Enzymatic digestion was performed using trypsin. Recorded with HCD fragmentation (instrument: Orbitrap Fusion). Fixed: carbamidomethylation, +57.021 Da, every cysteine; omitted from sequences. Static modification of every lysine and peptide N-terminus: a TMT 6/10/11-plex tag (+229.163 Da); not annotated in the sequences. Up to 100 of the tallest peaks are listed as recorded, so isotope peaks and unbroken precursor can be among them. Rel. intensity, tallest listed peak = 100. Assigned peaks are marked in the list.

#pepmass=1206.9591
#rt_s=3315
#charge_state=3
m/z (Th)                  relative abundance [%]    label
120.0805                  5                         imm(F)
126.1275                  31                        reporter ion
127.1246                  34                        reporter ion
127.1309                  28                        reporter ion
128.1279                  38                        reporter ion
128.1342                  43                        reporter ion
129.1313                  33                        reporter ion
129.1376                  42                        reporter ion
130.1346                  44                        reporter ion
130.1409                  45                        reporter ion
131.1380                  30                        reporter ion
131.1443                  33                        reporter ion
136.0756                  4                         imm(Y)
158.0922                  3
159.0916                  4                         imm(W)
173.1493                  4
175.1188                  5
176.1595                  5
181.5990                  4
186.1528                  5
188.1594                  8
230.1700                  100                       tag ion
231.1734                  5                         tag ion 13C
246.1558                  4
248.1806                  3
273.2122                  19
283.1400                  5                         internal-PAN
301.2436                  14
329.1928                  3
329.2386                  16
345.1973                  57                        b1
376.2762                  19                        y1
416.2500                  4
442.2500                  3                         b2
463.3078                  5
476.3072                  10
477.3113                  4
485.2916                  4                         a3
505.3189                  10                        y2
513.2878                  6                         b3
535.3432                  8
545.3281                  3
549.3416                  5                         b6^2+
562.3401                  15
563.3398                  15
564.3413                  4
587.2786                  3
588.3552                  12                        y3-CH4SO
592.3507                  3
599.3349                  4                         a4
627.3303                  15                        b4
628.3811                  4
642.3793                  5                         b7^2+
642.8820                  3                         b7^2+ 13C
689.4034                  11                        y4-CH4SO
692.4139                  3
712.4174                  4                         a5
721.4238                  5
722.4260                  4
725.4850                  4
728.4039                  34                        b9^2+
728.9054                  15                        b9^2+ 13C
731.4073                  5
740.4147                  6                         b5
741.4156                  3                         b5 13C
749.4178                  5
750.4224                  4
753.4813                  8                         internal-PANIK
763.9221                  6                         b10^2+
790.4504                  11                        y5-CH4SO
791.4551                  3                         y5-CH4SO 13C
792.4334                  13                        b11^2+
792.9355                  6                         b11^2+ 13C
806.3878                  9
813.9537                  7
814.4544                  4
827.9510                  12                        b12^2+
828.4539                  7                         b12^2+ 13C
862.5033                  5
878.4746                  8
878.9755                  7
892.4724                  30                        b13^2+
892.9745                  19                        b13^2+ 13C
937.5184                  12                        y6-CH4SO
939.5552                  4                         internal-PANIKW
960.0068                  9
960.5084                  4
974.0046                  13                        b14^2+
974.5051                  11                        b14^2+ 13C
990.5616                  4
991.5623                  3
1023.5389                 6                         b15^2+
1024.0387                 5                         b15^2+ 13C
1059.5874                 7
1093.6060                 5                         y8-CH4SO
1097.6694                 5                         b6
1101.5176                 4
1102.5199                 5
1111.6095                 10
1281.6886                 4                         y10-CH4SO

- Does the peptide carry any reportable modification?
  Yes, the following: oxidation on M25.

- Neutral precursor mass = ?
  A neutral mass of 3617.855 Da follows from (m/z − 1.00728) × 3.

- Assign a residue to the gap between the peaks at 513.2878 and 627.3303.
  The observed gap, 114.0425, agrees with the residue mass of asparagine (N), 114.0429.

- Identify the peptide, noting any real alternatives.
  #1 DPANIKWGDAGAEYVVESTGVFTTM(ox)EK | 0.99

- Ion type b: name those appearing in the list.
  b1, b2, b3, b4, b5, b6, b7, b9, b10, b11, b12, b13, b14 and b15.

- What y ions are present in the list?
  y1 and y2.

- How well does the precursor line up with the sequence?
  The computed m/z is 1206.9583; the error is therefore +0.6 ppm.